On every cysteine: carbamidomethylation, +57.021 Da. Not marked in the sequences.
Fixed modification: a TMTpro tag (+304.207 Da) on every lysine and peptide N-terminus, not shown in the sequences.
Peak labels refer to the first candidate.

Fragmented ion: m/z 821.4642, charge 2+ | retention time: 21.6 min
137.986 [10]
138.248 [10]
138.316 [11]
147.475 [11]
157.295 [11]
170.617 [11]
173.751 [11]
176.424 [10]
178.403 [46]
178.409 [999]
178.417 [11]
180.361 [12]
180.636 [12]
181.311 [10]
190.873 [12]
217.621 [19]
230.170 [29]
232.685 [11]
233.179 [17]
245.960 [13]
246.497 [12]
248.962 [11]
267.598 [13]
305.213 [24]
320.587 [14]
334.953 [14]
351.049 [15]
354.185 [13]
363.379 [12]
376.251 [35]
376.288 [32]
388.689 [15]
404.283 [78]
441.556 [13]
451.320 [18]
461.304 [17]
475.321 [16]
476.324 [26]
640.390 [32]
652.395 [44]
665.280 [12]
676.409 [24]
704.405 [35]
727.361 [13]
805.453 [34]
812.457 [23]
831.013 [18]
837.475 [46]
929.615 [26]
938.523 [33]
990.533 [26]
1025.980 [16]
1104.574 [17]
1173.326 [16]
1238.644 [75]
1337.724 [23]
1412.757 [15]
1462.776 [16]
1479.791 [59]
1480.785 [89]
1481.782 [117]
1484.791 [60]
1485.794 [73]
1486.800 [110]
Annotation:
305.213 → whole tag
376.288 → a1
404.283 → b1
451.320 → y1
461.304 → b2
652.395 → y4
676.409 → a4
704.405 → b4
805.453 → b5
812.457 → precursor-H2O^2
837.475 → y6
938.523 → y7
990.533 → b7
1104.574 → b9
1238.644 → y10
Sequence: VGGWTGQGGSK - 99%
Mods: only the fixed ones | Mass error: +0.4 ppm | Explained intensity: 19% | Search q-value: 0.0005 | Source protein: ATP-dependent 6-phosphofructokinase, muscle type (PFKM, P08237) | Residues: 456-466 | Species: Homo sapiens | Precursor neutral mass: 1640.914 Da | Cleavage: one end was not made by the enzyme | Order not fixed by the main ion series: G3-W4, G6-Q7

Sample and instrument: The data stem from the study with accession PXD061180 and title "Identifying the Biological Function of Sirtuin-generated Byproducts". The sample was prepared from Homo sapiens. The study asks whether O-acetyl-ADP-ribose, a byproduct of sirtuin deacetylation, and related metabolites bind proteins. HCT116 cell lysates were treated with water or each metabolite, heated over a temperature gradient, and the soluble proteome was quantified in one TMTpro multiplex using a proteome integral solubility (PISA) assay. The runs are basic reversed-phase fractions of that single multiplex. Experimental condition: strain: HCT116; material: cell lysate; extract: soluble fraction after 48-58 °C heat gradient; multiplexed treatments: water control, O-acetyl-ADP-ribose, ADP-ribose, nicotinamide, NAD, AMP (1 mM each). Digestion of the proteins employed trypsin. Recorded with HCD fragmentation (instrument: Orbitrap Fusion Lumos).